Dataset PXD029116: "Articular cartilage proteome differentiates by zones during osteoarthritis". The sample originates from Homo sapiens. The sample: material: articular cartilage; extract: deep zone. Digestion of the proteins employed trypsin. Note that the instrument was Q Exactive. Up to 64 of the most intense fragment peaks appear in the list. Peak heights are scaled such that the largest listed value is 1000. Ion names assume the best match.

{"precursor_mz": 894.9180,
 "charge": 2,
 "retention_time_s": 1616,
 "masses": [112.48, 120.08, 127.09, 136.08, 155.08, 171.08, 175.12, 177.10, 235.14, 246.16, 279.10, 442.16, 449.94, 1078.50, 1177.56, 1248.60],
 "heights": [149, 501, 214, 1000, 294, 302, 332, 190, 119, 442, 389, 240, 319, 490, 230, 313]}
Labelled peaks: 175.12 y1, 246.16 y2, 1078.50 y10, 1177.56 y11, 1248.60 y12, 279.10 b2, 442.16 b3, 120.08 imm. F, 136.08 imm. Y
Proposed peptide: YDYVAVFNGGEVNDAR - very likely, 90%
PTMs: none
Formula: C79H113N21O27
Protein: Procollagen C-endopeptidase enhancer 2 (PCOLCE2, Q9UKZ9)
Location: 210-225
Order not fixed by the main ion series: Y1-D2, F7-D14